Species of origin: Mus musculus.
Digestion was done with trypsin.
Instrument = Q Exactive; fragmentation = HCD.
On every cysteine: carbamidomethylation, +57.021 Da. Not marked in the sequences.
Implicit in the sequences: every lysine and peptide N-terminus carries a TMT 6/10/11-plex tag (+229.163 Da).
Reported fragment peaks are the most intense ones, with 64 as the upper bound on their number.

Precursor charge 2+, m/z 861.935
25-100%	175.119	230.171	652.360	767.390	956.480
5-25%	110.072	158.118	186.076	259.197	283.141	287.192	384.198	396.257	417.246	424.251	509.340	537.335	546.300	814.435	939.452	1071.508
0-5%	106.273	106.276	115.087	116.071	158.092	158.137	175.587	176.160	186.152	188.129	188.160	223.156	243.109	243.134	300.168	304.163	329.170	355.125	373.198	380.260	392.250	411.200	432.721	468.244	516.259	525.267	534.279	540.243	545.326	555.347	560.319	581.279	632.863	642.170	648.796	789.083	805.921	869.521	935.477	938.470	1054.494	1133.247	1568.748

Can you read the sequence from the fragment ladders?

Converting the precursor at m/z 861.935 (2+) to neutral mass gives 1721.855 Da.

For the y series, read from the C-terminus and start from water plus a proton (19.018):
y1 175.119: +156.101 = R
y2 304.163: +129.044 = E
y3 417.246: +113.083 = L/I
y(n) 956.480: +539.234 = an open gap
y(n) 1071.508: +115.028 = D
MH+ - last y ion: 651.35 = an open gap

b ions in order from the N-terminus, measured from a proton (1.007):
b1 287.192: +286.185 = G with the terminal +229.16
b2 424.251: +137.059 = H
b3 537.335: +113.084 = L/I
b4 652.360: +115.025 = D
b5 767.390: +115.030 = D
b7 935.477: +168.087 = possibly A + P

Across the two ladders, b 935.477 to the complement of y 417.246: 371.15 = an open gap

The steps fix GHLDD<gap 168.087><gap 371.15>LER, where a mass stands for residues that they leave open. L stands for leucine or isoleucine, which have the same mass.

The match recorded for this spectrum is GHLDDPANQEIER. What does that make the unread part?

Gap 168.087 -> PA (168.090)
Gap 371.15 -> NQE (371.144)
Whole peptide: calculated 1721.854 Da, measured 1721.855.

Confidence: 0.99
Matched peaks: 110.072 -> imm. H, 158.092 -> y1-NH3+, 175.119 -> y1+, 230.171 -> tag ion, 243.109 -> NQ internal, 243.134 -> EI internal, 259.197 -> a1+, 283.141 -> PAN internal, 287.192 -> b1+, 304.163 -> y2+, 396.257 -> a2+, 411.200 -> PANQ internal, 417.246 -> y3+, 424.251 -> b2+, 432.721 -> b6++, 468.244 -> b7++, 509.340 -> a3+, 516.259 -> b8-H2O++, 525.267 -> b8++, 537.335 -> b3+, 540.243 -> PANQE internal, 652.360 -> b4+, 767.390 -> b5+, 935.477 -> b7+, 938.470 -> y8-H2O+, 939.452 -> y8-NH3+, 956.480 -> y8+, 1071.508 -> y9+